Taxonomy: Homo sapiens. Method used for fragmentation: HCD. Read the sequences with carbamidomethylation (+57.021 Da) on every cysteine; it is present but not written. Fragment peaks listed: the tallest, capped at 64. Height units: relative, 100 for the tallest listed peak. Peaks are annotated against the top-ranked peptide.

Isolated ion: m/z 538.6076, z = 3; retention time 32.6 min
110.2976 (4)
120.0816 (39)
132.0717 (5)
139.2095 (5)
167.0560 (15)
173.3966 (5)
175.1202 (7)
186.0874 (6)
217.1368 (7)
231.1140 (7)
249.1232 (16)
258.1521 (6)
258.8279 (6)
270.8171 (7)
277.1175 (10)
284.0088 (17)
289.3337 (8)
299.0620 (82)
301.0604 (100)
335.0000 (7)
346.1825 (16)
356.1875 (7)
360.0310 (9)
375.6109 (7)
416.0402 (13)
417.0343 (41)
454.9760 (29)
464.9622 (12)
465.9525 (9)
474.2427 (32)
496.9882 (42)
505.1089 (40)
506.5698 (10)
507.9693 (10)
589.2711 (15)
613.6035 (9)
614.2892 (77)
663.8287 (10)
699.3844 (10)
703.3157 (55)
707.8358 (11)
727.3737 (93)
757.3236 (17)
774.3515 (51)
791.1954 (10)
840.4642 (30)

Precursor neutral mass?
Computed: 1612.801 Da. Method: (m/z − 1.00728) × 3.

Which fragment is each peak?
175.1202 is y_1 +R, 346.1825 is y_3 +GN, 474.2427 is y_4 +Q, 589.2711 is y_5 +D, 703.3157 is y_6 +N, 774.3515 is y_7 +A, 614.2892 is b_5, 727.3737 is b_6 +I, 840.4642 is b_7 +L, 757.3236 is y_7-NH3, 699.3844 is a_6

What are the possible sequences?
[Carbamyl]-Q[Deamidated]GRVEILANDQGNR
Reliability: 99%